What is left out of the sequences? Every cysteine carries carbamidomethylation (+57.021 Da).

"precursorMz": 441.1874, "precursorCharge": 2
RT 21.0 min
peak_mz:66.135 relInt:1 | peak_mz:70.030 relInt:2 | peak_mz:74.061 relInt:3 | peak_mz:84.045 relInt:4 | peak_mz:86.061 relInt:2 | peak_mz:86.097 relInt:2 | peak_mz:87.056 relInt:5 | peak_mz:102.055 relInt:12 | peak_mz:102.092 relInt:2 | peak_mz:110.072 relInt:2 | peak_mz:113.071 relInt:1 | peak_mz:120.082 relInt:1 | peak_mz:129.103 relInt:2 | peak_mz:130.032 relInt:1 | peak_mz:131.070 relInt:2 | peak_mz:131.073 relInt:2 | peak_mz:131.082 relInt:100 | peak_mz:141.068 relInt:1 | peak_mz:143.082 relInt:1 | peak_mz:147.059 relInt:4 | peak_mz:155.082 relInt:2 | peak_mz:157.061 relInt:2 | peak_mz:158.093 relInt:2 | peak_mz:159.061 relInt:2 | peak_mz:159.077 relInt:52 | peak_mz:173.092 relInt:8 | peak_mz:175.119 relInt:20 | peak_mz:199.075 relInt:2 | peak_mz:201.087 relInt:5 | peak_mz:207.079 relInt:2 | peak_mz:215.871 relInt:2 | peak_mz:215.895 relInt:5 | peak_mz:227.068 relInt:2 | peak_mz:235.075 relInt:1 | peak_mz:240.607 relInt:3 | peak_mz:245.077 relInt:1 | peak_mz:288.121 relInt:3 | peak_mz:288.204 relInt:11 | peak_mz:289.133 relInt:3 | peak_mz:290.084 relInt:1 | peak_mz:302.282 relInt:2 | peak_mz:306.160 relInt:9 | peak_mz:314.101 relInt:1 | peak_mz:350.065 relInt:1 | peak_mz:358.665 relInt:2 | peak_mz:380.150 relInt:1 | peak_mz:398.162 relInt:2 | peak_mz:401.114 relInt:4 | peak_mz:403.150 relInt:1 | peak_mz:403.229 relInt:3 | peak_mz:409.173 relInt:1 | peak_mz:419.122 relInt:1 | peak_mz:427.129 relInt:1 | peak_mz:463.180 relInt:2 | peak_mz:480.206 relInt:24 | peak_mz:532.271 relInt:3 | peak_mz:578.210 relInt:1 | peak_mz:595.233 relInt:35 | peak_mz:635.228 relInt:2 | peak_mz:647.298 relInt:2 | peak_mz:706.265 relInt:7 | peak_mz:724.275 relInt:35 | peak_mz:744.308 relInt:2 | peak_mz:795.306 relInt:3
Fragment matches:
| m/z | ion |
|---|---|
| 175.12 | y1 |
| 288.20 | y2 |
| 403.23 | y3 |
| 532.27 | y4 |
| 647.30 | y5 |
| 235.08 | b2 |
| 158.09 | y1-NH3 |
| 358.67 | y6-H2O²⁺ |
| 207.08 | a2 |
| 84.05 | Imm-E-H2O |
| 86.10 | Imm-L/I |
| 102.06 | Imm-E |
Potential peptides:
1. M(+15.99)SDEDLR, high
Mods: oxidation on M1
Calculated monoisotopic mass: 880.3596 Da
Precursor mass error: +0.7 ppm
Matched intensity: 15%
Cleavages seen: 5 of 6
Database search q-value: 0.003
Precursor neutral mass: 880.360 Da

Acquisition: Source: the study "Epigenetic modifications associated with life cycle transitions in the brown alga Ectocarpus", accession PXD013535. Derived from Ectocarpus siliculosus. Experimental condition: strain: Ec32; material: histones from isolated nuclei; extract: acid-extracted histones, SDS-PAGE gel band, protease digest. Cleaved with trypsin. Peptides were fragmented with HCD and the spectra were recorded on Q Exactive HF-X.